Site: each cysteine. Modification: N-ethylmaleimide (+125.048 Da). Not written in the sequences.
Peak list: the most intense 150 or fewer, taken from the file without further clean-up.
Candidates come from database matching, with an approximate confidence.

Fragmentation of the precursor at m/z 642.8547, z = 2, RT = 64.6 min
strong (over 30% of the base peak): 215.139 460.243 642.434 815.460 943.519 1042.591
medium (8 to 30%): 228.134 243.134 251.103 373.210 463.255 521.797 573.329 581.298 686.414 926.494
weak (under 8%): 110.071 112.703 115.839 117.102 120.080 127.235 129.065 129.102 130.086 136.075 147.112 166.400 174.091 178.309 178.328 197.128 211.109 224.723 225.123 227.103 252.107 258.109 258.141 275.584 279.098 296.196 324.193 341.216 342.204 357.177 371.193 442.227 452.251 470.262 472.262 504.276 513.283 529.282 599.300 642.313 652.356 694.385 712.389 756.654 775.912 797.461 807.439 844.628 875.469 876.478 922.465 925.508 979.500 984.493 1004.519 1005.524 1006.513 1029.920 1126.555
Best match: EIVQELLSPEK 99%
Modifications: none; Chemical formula: C57H97N13O20; Precursor mass error: -1.9 ppm; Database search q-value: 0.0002; Order not shown by the fragments: E1-I2, P9-E10
Explained peaks: 129.102 = y1-H2O | 130.086 = y1-NH3 | 147.112 = y1 | 215.139 = a2 | 225.123 = b2-H2O | 227.103 = internal PE | 228.134 = internal VQ | 243.134 = b2 | 258.109 = internal QE | 258.141 = y2-H2O | 324.193 = b3-H2O | 342.204 = b3 | 357.177 = internal VQE | 371.193 = internal QEL | 373.210 = y3 | 442.227 = y4-H2O | 452.251 = b4-H2O | 460.243 = y4 | 463.255 = y8-H2O 2+ | 470.262 = b4 | 472.262 = y8 2+ | 513.283 = y9-NH3 2+ | 521.797 = y9 2+ | 573.329 = y5 | 581.298 = b5-H2O | 599.300 = b5 | 686.414 = y6 | 694.385 = b6-H2O | 712.389 = b6 | 797.461 = y7-H2O | 815.460 = y7 | 925.508 = y8-H2O | 926.494 = y8-NH3 | 943.519 = y8 | 1042.591 = y9

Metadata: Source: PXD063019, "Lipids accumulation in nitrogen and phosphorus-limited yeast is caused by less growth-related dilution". Organisms in this study: Yarrowia lipolytica and Rhodotorula toruloides. Recorded for this sample: strain: IFO0880; material: cells; method: label-free data-dependent acquisition, Orbitrap Fusion Lumos. The proteins had been digested by trypsin. Fragmentation | HCD.